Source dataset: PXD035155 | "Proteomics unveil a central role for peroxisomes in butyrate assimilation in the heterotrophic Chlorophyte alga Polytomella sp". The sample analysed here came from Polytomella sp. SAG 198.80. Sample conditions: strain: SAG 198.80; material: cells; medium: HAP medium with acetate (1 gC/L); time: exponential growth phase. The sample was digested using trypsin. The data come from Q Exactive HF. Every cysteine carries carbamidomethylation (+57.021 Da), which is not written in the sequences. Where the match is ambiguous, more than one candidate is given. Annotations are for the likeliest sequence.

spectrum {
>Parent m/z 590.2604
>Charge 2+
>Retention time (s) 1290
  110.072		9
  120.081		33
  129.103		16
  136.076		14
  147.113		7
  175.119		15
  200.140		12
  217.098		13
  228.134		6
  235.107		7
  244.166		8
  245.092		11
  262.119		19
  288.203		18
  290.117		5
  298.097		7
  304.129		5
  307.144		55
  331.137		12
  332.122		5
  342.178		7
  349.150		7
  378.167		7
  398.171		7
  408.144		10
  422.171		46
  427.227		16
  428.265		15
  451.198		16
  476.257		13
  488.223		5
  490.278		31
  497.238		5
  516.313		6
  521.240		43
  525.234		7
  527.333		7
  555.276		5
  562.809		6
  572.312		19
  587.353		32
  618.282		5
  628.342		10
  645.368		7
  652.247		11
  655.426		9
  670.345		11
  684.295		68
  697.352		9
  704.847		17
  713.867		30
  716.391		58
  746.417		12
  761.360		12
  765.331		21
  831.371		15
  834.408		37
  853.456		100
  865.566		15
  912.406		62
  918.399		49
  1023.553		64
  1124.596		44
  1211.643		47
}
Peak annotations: y1 +K (147.113); y2 +C (307.144); y3 +D (422.171); y4 +V (521.240); y6 +FY (831.371); y7 +S (918.399); b2 +FN (262.119); b3 +S (349.150); y1-H2O (129.103); y2-NH3 (290.117); b2-NH3 (245.092); b3-H2O (331.137); b3-NH3 (332.122); internal YVD (378.167); internal SFY (398.171); internal SFYV (497.238); internal FYVD (525.234); F immonium (120.081); Y immonium (136.076)
Proposed peptide: FNSFYVDCK - confident
Modified residues: only the fixed ones
Formula: C54H74N12O16S
Precursor error: -0.3 ppm
Intensity explained: 28%
Cleavages seen: 6 of 8
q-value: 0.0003
Measured neutral mass: 1178.506 Da